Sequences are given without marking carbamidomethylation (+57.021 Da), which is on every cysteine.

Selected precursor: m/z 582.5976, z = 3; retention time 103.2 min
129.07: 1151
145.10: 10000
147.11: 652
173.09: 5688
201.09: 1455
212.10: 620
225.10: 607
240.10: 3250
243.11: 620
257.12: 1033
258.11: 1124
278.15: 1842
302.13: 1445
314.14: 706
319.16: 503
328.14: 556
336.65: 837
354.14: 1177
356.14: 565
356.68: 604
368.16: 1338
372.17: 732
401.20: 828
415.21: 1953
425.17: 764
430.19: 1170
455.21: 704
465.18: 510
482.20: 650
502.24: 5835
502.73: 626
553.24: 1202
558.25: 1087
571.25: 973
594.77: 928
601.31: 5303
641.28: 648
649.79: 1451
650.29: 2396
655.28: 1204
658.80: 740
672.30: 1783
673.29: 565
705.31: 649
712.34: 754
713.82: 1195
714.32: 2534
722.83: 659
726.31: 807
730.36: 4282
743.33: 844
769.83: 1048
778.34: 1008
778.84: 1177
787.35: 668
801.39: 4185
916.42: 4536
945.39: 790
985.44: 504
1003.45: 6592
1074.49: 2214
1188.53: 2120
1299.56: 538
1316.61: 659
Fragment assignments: y1 +K (147.11), y2 +M (278.15), y3 +H (415.21), y4 +S (502.24), y5 +V (601.31), y6 +E (730.36), y7 +A (801.39), y7++ (401.20), y8 +D (916.42), y9 +S (1003.45), y10 +A (1074.49), y11 +N (1188.53), y11++ (594.77), y12 +Q (1316.61), y12++ (658.80), y13++ +Q (722.83), y14++ +E (787.35), b2 +TA (173.09), b3 +E (302.13), b4 +Q (430.19), b5 +Q (558.25), b6 +N (672.30), b7 +A (743.33), b9 +SD (945.39), y4-NH3++ (243.11), y6-H2O (712.34), y6-H2O++ (356.68), y9-H2O (985.44), y12-NH3 (1299.56), y12-H2O++ (649.79), y12-NH3++ (650.29), y13-H2O++ (713.82), y13-NH3++ (714.32), y14-H2O++ (778.34), y14-NH3++ (778.84), b6-NH3 (655.28), b7-NH3 (726.31), a2 (145.10), internal AE (201.09), internal SH (225.10), internal EQ-H2O (240.10), internal QQ (257.12), internal EQ (258.11), internal VSHM (455.21)
Top hit: TAEQQNASDAEVSHMK
Confidence: confident
Mods: none; Molecular formula: C69H112N22O29S; Theoretical neutral mass: 1744.7686 Da; Mass error: +1.3 ppm; Share of listed intensity explained: 85%; Bonds covered: 14 of 15; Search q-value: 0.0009

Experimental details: Sample details: organism: Helicobacter pylori. Proteins were cut into peptides with trypsin.